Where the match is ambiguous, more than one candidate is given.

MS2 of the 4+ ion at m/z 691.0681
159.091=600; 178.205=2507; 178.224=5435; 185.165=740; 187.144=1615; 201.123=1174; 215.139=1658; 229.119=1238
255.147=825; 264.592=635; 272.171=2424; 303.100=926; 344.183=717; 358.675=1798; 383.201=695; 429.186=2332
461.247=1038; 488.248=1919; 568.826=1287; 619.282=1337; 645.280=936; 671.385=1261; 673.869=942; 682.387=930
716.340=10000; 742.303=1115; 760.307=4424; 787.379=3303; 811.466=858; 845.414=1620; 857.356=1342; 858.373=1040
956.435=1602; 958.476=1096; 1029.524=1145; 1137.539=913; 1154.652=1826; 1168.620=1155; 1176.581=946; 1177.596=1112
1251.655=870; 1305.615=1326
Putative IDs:
* ALHC(+57.02)YDPVADQWEFK(+114.04)APMSEPR | 0.99
Modified residues: carbamidomethylation on C4 and a diglycine remnant of ubiquitin on K15 | Precursor mass error: +0.3 ppm | Backbone bonds with an ion: 12 of 21 | Species: Homo sapiens | Neutral mass: 2760.243 Da | Residues the ladder does not order: A1-Y5, A9-W12, S19-E20, P21-R22
Identified fragments: y6 = 716.340, b6 = 760.307, y7 = 787.379, y2 = 272.171, b7++ = 429.186, y4 = 488.248, y6++ = 358.675, b8 = 956.435, b7 = 857.356, y5 = 619.282, y10 = 1305.615, y8 = 1029.524, b6-H2O = 742.303, b14-NH3++ = 858.373, int(FK(+114.04)A) = 461.247, y9 = 1176.581, b5 = 645.280, y2-NH3 = 255.147, y3-H2O = 383.201, W immonium = 159.091

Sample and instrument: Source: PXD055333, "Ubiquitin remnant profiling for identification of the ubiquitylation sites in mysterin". The sample was sourced from Homo sapiens. Conditions of this sample: strain: HEK293T; material: cells; genotype: mysterin RING finger mutant (H4014N) overexpression; extract: K-ε-GG ubiquitin remnant peptide enrichment. Cleaved with trypsin. Fragment spectra were generated by HCD and measured on Orbitrap Fusion Lumos.